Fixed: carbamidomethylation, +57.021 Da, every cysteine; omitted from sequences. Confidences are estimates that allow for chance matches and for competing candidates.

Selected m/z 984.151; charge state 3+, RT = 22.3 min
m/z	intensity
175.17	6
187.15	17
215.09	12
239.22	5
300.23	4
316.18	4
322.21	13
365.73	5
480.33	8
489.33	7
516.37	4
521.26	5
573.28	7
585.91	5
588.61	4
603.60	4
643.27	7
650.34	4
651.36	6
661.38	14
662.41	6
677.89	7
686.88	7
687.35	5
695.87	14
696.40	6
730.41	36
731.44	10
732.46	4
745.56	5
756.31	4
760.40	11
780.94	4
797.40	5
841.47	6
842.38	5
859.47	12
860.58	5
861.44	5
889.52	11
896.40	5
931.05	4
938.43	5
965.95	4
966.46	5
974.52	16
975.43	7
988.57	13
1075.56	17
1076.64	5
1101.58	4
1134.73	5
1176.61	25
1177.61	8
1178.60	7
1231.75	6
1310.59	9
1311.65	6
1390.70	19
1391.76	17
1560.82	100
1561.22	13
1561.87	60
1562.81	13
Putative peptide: NM[+15.9949]ESGIIELVETDLEELATDETILEK (possible)
Measured neutral mass: 2949.431 Da
Annotated peaks: y5 at 603.60 | y12 at 1390.70 | y12 2+ at 695.87 | y17 2+ at 974.52 | b11 at 1231.75 | b14 at 1560.82 | b14 2+ at 780.94 | y12 isotope at 1391.76

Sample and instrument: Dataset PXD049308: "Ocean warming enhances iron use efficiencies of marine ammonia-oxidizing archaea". The sample comes from Nitrosopumilus maritimus SCM1. Sample details: strain: SCM1; material: whole cells; medium: trace metal clean medium with 1 mM ammonia. Proteins were digested with trypsin. Acquired on Orbitrap Fusion. Fragment masses are of low resolution, good to about 0.5 m/z.